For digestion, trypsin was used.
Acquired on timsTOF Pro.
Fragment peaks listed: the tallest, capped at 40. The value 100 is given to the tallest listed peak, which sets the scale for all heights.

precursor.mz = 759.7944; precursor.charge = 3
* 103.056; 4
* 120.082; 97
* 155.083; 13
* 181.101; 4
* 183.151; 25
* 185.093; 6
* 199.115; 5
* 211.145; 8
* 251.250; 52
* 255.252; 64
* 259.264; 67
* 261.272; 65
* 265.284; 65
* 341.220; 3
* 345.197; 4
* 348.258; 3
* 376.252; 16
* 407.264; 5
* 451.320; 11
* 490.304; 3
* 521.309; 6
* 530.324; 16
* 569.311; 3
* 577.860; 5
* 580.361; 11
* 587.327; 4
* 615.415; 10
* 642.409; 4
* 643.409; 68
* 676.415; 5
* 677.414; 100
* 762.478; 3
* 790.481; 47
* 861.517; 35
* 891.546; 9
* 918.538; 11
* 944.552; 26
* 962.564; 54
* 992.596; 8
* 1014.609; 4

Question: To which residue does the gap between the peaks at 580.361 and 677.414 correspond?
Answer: A difference of 97.053 is observed; it matches proline (P), residue mass 97.053.

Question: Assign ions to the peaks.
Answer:
| m/z | ion |
|---|---|
| 677.414 | y3 |
| 120.082 | imm. F |
| 643.409 | b4 |
| 962.564 | b7 |
| 790.481 | b5 |
| 861.517 | b6 |
| 944.552 | b7-18 |
| 183.151 | internal PL-28 |
| 530.324 | b3 |
| 376.252 | b1 |
| 155.083 | internal PG |
| 580.361 | y2 |
| 451.320 | y1 |
| 615.415 | a4 |
| 891.546 | y5 |
| 992.596 | y6 |
| 211.145 | internal PL |
| 348.258 | a1 |
| 762.478 | a5 |

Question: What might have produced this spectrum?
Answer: [+304.2071]-APGLFATPLLTTLPEK[+304.2071]
How sure: 99%
Other possibilities: none found

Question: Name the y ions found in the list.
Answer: y1, y2, y3, y5 and y6.

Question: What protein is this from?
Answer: 3-hydroxyacyl-CoA dehydrogenase type-2 (H671_xg20529, A0A061HXL9), residues 209 to 224 (not unique: other genes encoding it, 1).

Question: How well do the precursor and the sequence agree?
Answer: m/z (calc) = 759.7953; error = -1.2 ppm.